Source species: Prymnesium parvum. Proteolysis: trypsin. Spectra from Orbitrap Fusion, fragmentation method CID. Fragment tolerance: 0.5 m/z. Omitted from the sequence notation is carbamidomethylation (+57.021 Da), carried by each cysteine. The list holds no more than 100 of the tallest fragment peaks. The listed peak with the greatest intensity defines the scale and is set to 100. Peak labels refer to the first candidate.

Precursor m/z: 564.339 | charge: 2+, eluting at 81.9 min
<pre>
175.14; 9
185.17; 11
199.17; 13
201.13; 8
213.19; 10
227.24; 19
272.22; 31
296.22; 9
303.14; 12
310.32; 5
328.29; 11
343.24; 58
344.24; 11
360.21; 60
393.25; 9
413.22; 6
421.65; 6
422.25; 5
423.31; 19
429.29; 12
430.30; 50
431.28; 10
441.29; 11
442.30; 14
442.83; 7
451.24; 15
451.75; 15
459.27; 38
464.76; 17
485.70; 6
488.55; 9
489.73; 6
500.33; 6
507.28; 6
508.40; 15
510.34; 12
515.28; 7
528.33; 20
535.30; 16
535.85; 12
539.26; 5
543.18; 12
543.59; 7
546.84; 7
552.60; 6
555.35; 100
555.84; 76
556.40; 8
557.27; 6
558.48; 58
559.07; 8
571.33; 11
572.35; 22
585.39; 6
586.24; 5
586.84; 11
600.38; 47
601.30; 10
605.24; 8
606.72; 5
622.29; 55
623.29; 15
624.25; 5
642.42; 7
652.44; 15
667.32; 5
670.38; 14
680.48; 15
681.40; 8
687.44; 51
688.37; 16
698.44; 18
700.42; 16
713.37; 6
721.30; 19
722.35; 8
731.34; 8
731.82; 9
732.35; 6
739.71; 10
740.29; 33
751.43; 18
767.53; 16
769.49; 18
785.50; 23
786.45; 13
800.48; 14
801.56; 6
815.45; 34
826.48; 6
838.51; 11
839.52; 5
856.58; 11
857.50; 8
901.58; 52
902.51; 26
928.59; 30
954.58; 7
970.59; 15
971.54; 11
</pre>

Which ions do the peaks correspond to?
| m/z | ion |
|---|---|
| 175.14 | y1 +R |
| 272.22 | y2 +P |
| 343.24 | y3 +A |
| 430.30 | y4 +S |
| 600.38 | y6 +GI |
| 687.44 | y7 +S |
| 800.48 | y8 +L |
| 901.58 | y9 +T |
| 227.24 | b2 +LL |
| 328.29 | b3 +T |
| 441.29 | b4 +L |
| 528.33 | b5 +S |
| 585.39 | b6 +G |
| 698.44 | b7 +I |
| 785.50 | b8 +S |
| 856.58 | b9 +A |
| 670.38 | y7-NH3 |
| 310.32 | b3-H2O |
| 423.31 | b4-H2O |
| 510.34 | b5-H2O |
| 680.48 | b7-H2O |
| 767.53 | b8-H2O |
| 838.51 | b9-H2O |
| 199.17 | a2 |
| 555.35 | precursor-H2O^2+ |
| 431.28 | y4 iso1 |
| 601.30 | y6 iso1 |
| 681.40 | b7-H2O iso1 |
| 688.37 | y7 iso1 |
| 786.45 | b8 iso1 |
| 801.56 | y8 iso1 |
| 839.52 | b9-H2O iso1 |
| 857.50 | b9 iso1 |
| 902.51 | y9 iso1 |

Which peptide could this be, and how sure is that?
LLTLSGISAPR
Est. probability: 0.99

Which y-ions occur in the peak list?
y1, y2, y3, y4, y6, y7, y8 and y9.

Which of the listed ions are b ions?
b2, b3, b4, b5, b6, b7, b8 and b9.